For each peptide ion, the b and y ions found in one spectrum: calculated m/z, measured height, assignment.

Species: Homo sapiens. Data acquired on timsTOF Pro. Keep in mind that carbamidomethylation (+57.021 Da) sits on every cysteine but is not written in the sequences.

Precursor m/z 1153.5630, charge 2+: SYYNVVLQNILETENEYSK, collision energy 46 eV
397.208 999 y3
526.251 306 y4
528.209 329 b4
627.277 259 b5
640.294 423 y5
726.346 482 b6
769.336 400 y6
839.430 400 b7
870.384 270 y7
967.488 564 b8
1081.531 540 b9
1112.511 717 y9
1225.595 611 y10
1339.638 376 y11

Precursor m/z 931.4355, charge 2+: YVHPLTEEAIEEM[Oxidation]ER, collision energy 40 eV
400.198 999 b3
451.197 382 y3
580.240 320 y4
610.335 242 b5
711.382 289 b6
893.403 211 y7
1022.446 117 y8
1040.505 351 b9
1252.536 211 y10
1462.673 86 y12

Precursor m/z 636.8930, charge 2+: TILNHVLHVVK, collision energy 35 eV
442.266 689 b4
482.309 827 y4
579.325 672 b5
595.393 672 y5
678.393 810 b6
791.477 396 b7
831.520 999 y7
928.536 844 b8
945.563 637 y8
1058.647 637 y9
1126.673 568 b10

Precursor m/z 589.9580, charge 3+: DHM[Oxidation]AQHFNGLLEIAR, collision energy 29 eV
253.093 442 b2
359.240 378 y3
368.645 281 b6 2+
400.129 594 b3
442.179 368 b7 2+
471.166 189 b4
488.283 483 y4
499.201 460 b8 2+
527.712 470 b9 2+
584.254 327 b10 2+
585.325 516 y10 2+
599.224 465 b5
601.367 341 y5
640.796 470 b11 2+
684.873 520 y12 2+
705.317 391 b12 2+
714.451 359 y6
736.283 175 b6
758.390 594 y13 2+
771.472 239 y7
885.515 999 y8
1032.584 147 y9
1169.643 299 y10

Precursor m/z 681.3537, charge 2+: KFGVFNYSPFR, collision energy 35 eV
276.171 284 b2
322.187 335 y2
333.192 695 b3
419.240 522 y3
432.261 254 b4
506.272 984 y4
579.329 938 b5
669.336 654 y5
693.372 208 b6
783.378 999 y6
856.435 320 b7
930.447 568 y7
943.467 360 b8
1029.515 269 y8
1086.537 416 y9
1187.588 107 b10
1233.605 700 y10

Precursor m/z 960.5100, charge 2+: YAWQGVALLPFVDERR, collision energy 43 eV
331.220 731 y2
460.263 999 y3
549.246 716 b4
575.290 686 y4
606.267 209 b5
705.336 298 b6
776.373 805 b7
821.426 403 y6
889.457 507 b8
918.479 760 y7
1215.684 164 y10
1371.774 194 y12
1460.757 537 b13

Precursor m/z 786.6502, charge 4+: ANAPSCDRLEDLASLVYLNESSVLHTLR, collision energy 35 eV
257.124 315 b3
288.203 550 y2
389.251 362 y3
441.209 396 b5
526.310 282 y4
557.751 670 b10 2+
578.309 516 y10 2+
615.264 449 b11 2+
634.852 148 y11 2+
639.394 945 y5
671.806 483 b12 2+
707.325 396 b13 2+
716.383 999 y12 2+
765.917 925 y13 2+
807.383 80 b15 2+
822.459 490 y14 2+
825.494 141 y7
865.975 309 y15 2+
872.368 248 b8
901.494 442 y16 2+
912.526 691 y8
985.452 201 b9
1041.569 168 y9
1155.612 335 y10
1268.696 141 y11
1342.606 228 b12
1500.675 449 b14

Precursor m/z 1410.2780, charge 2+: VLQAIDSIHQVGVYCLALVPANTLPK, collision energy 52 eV
244.166 804 y2
412.255 280 b4
572.340 621 y5
727.398 171 b7
740.430 975 y7
839.499 378 y8
840.483 548 b8
977.541 999 b9
1105.600 548 b10
1204.668 414 b11
1523.822 329 b14

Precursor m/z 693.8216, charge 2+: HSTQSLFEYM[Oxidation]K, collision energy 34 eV
225.098 363 b2
294.148 329 y2
454.204 301 b4
457.212 356 y3
541.237 68 b5
586.254 322 y4
654.321 999 b6
733.323 445 y5
801.389 274 b7
846.407 164 y6
930.432 397 b8
933.439 274 y7
1061.497 527 y8
1093.495 164 b9
1162.545 479 y9
1249.577 301 y10

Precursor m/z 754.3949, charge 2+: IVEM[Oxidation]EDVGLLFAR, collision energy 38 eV
213.160 131 b2
246.156 558 y2
342.202 398 b3
393.224 475 y3
489.238 262 b4
506.309 650 y4
618.280 466 b5
619.393 466 y5
676.414 999 y6
733.307 286 b6
775.482 223 y7
832.376 257 b7
889.397 209 b8
890.509 422 y8
1002.481 276 b9
1019.552 601 y9
1166.587 388 y10
1262.634 116 b11
1295.630 218 y11
1333.671 335 b12
1394.698 121 y12

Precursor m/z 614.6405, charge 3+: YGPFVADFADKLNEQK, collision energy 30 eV
275.171 325 y2
404.214 165 y3
437.735 349 y7 2+
518.257 490 y4
546.788 650 y9 2+
564.282 257 b5
604.301 600 y10 2+
631.341 386 y5
639.820 686 y11 2+
689.354 999 y12 2+
759.436 264 y6
762.888 650 y13 2+
811.415 570 y14 2+
839.925 686 y15 2+
848.404 288 b15 2+
874.463 343 y7
945.500 484 y8
1092.568 165 y9
1207.595 251 y10
1278.632 276 y11

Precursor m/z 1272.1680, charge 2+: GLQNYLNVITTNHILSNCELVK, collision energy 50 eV
576.278 673 b5
762.381 999 y6
803.405 204 b7
849.413 856 y7
902.473 550 b8
962.498 754 y8
1015.557 469 b9
1075.582 632 y9
1528.779 428 y13
1641.863 489 y14

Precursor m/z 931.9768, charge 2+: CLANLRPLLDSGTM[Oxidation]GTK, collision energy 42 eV
274.122 897 b2
305.182 999 y3
345.159 386 b3
452.217 272 y4
459.202 988 b4
572.286 897 b5
697.319 988 y7
728.387 114 b6
812.345 295 y8
938.524 272 b8
1038.514 545 y10
1051.608 670 b9
1135.566 624 y11
1166.635 647 b10
1310.688 261 b12
1589.832 272 y15